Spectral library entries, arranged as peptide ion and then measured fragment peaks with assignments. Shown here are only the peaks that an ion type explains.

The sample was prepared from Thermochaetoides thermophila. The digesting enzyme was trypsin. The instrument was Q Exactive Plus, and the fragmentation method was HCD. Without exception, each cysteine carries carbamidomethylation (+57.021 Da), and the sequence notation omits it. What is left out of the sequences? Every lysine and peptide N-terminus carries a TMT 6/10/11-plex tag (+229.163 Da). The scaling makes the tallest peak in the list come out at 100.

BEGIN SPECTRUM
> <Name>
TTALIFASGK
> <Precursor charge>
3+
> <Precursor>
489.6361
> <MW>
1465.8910
m/z       I(rel)    assignment
-----------------------------
120.08    58        immonium F
159.08    2         int(AS)
191.12    7         int(FA-CO)
219.11    5         int(FA)
230.17    8         whole tag
233.16    2         int(IF-CO)
260.67    3         y3++
261.16    1         int(IF)
287.18    2         y4-H2O++
306.14    1         int(FAS)
331.22    2         b1+
360.71    1         y5-H2O++
376.27    12        y1+
432.26    3         b2+
433.30    36        y2+
475.31    3         a3+
502.32    3         y3-H2O+
503.30    35        b3+
520.33    66        y3+
573.35    5         y4-H2O+
588.39    7         a4+
591.36    36        y4+
616.39    100       b4+
701.47    5         a5+
720.42    4         y5-H2O+
729.47    71        b5+
738.43    19        y5+
876.54    7         b6+
END SPECTRUM
Confidence: very strong, 99%

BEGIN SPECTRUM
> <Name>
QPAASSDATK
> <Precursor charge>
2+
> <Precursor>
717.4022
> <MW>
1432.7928
m/z       I(rel)    assignment
-----------------------------
169.10    2         int(PA)
230.17    32        whole tag
330.23    22        a1+
358.23    67        b1+
376.27    8         y1+
455.28    4         b2+
477.32    6         y2+
498.32    2         a3+
526.32    5         b3+
529.23    2         int(PAASSD)
538.79    7         y9++
548.36    26        y3+
569.36    2         a4+
597.35    6         b4+
663.39    5         y4+
684.38    5         b5+
708.39    4         prec-H2O++
708.89    13        prec-NH3++
750.42    8         y5+
837.45    12        y6+
886.44    16        b7+
908.49    9         y7+
957.48    3         b8+
979.52    5         y8+
1076.57   100       y9+
END SPECTRUM
Confidence: very strong, 99%

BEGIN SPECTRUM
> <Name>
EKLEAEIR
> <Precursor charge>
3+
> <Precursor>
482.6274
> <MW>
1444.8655
m/z       I(rel)    assignment
-----------------------------
102.05    5         immonium E
158.09    6         y1-NH3+
175.12    26        y1+
230.17    22        whole tag
271.18    4         y2-NH3+
288.20    64        y2+
358.74    4         b2++
359.21    4         b1+
415.28    4         b3++
479.80    26        b4++
488.28    8         y4+
515.32    23        b5++
544.34    6         y7++
579.84    100       b6++
617.33    3         y5+
636.38    9         b7++
730.41    4         y6+
END SPECTRUM
Confidence: very strong, 99%

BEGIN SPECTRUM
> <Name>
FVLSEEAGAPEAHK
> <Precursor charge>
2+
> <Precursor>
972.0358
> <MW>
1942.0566
m/z       I(rel)    assignment
-----------------------------
110.07    4         immonium H
230.17    62        whole tag
298.14    3         int(APE)
349.24    13        a1+
376.27    50        y1+
377.24    51        b1+
448.31    11        a2+
476.31    62        b2+
513.33    37        y2+
561.39    6         a3+
584.37    40        y3+
589.39    47        b3+
676.42    21        b4+
713.41    3         y4+
777.47    7         a5+
783.92    4         y13++
784.41    5         b13++
787.45    5         b5-H2O+
805.46    28        b5+
810.47    100       y5+
881.50    16        y6+
906.51    8         a6+
934.51    47        b6+
938.52    34        y7+
963.03    23        prec-H2O++
977.55    5         a7+
1005.54   32        b7+
1009.56   36        y8+
1062.56   41        b8+
1105.61   10        a9+
1115.59   3         b9-H2O+
1133.60   68        b9+
1138.60   18        y9+
1267.65   15        y10+
1354.68   32        y11+
1359.70   16        b11+
1430.73   10        b12+
1467.76   28        y12+
1566.83   10        y13+
END SPECTRUM
Confidence: very strong, 99%

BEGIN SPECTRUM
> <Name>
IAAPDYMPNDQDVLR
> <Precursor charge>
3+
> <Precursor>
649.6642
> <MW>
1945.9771
m/z       I(rel)    assignment
-----------------------------
104.05    6         immonium M
136.08    35        immonium Y
158.09    1         y1-NH3+
175.12    8         y1+
212.10    4         int(PN)
213.09    5         int(PD)
230.17    6         whole tag
288.20    4         y2+
315.26    3         a1+
327.13    3         int(PND)
343.25    7         b1+
387.27    9         y3+
414.29    9         b2+
455.19    1         int(PNDQ)
457.33    2         a3+
470.23    3         y8-NH3++
478.74    18        y8++
485.33    34        b3+
502.30    5         y4+
570.21    4         int(PNDQD)
613.33    2         y5-NH3+
630.36    15        y5+
669.28    2         int(PNDQDV)
697.41    91        b5+
745.38    12        y6+
832.48    11        a6+
842.40    5         y7-NH3+
859.42    20        y7+
860.47    48        b6+
938.46    1         y8-H2O+
939.45    7         y8-NH3+
956.48    100       y8+
963.52    3         a7+
991.51    12        b7+
1087.52   4         y9+
END SPECTRUM
Confidence: very strong, 99%

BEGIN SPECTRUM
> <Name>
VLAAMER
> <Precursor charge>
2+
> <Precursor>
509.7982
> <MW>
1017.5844
m/z       I(rel)    assignment
-----------------------------
102.05    4         immonium E
104.05    11        immonium M
112.09    9         immonium R-NH3
158.09    13        y1-NH3+
175.12    98        y1+
230.17    69        whole tag
261.09    6         int(ME)
287.13    14        y2-NH3+
301.24    23        a1+
304.16    6         y2+
329.24    36        b1+
418.17    10        y3-NH3+
442.32    23        b2+
500.79    5         prec-H2O++
506.24    8         y4+
513.36    45        b3+
556.40    4         a4+
577.27    21        y5+
584.40    100       b4+
687.44    6         a5+
690.36    56        y6+
715.44    54        b5+
816.48    9         a6+
844.48    39        b6+
END SPECTRUM
Confidence: very strong, 99%